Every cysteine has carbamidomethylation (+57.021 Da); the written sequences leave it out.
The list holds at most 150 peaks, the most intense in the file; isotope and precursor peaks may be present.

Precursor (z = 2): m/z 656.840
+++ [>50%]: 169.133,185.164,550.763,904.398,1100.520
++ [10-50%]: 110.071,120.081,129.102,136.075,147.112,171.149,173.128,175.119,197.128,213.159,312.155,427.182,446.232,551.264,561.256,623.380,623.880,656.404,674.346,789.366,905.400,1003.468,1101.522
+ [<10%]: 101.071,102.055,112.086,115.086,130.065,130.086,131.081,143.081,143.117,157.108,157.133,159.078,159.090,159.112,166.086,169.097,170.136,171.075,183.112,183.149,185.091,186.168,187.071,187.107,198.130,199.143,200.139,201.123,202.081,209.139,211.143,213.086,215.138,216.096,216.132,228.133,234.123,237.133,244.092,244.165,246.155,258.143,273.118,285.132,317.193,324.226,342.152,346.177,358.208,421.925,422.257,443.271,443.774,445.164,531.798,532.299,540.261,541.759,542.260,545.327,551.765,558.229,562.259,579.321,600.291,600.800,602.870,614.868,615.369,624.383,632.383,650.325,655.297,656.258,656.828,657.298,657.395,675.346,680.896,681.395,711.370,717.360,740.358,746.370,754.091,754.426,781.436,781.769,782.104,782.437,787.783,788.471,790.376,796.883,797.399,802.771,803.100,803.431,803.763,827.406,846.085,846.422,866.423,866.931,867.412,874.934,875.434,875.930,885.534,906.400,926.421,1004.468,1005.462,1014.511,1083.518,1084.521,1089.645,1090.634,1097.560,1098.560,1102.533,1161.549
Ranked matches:
  IVPVDDLDEAAR, high
Chemical formula: C56H93N15O21
Backbone bonds with an ion: 11 of 11
Source protein: Succinate--CoA ligase [ADP-forming] subunit beta, mitochondrial (A0A7M7J8D2)
Residues: 875-886
Observed mass: 1311.665 Da
Stretches of unproven order: none
Assignments:
* 102.06 = Imm-E
* 112.09 = Imm-R-NH3
* 115.09 = int(AA-CO)
* 143.08 = int(AA)
* 157.11 = y1-H2O+
* 169.13 = int(VP-CO)
* 170.14 = int(VP-CO) 13C
* 175.12 = y1+
* 185.16 = a2+
* 186.17 = a2+ 13C
* 197.13 = int(VP)
* 198.13 = int(VP) 13C
* 213.16 = b2+
* 246.16 = y2+
* 312.16 = int(PVD)
* 317.19 = y3+
* 427.18 = int(PVDD)
* 446.23 = y4+
* 540.26 = int(PVDDL)
* 541.76 = y10-H2O++
* 542.26 = y10-H2O++ 13C
* 550.76 = y10++
* 551.26 = y10++ 13C
* 551.77 = y10++ 13C2
* 561.26 = y5+
* 562.26 = y5+ 13C
* 600.29 = y11++
* 674.35 = y6+
* 675.35 = y6+ 13C
* 789.37 = y7+
* 790.38 = y7+ 13C
* 904.40 = y8+
* 905.40 = y8+ 13C
* 906.40 = y8+ 13C2
* 1003.47 = y9+
* 1004.47 = y9+ 13C
* 1100.52 = y10+
* 1101.52 = y10+ 13C
* 1102.53 = y10+ 13C2

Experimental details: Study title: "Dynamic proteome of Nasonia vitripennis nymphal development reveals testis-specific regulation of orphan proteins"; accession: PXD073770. Sample from Nasonia vitripennis. Digested with trypsin. Instrument for these spectra: Q Exactive HF.